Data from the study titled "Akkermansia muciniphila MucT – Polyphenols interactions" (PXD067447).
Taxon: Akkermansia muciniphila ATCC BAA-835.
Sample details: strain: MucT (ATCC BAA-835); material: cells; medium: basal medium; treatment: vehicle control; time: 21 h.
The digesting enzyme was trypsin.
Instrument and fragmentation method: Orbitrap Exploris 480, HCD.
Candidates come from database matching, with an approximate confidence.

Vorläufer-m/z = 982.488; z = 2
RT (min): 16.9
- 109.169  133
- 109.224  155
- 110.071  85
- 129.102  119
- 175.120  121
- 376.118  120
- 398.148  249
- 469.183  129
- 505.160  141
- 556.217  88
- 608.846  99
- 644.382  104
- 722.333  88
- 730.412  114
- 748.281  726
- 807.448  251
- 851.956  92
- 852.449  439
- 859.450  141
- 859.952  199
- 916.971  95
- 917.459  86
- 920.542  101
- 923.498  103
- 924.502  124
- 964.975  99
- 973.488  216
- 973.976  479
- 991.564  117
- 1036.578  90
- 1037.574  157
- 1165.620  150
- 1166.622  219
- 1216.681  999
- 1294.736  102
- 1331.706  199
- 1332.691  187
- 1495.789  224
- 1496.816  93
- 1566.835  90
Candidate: MDEEKDPQAIYKQNVR
Confidence in the match: high, 99%
Alternatives: none
PTMs: none; Monoisotopic mass: 1962.9469 Da; Intensity explained: 56%; Backbone bonds with an ion: 11 of 15; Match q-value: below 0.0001; Species: Akkermansia muciniphila; Neutral mass: 1962.961 Da; Residues the ladder does not order: P7-Q8, K12-V15
Fragment matches: y1+ = 175.120, y5+ = 644.382, y6+ = 807.448, y7+ = 920.542, y8+ = 991.564, y10+ = 1216.681, y10++ = 608.846, y11+ = 1331.706, y12++ = 730.412, y14++ = 859.450, y15++ = 916.971, b3+ = 376.118, b4+ = 505.160, b6+ = 748.281, prec-H2O++ = 973.488, prec-NH3++ = 973.976, y14++ iso1 = 859.952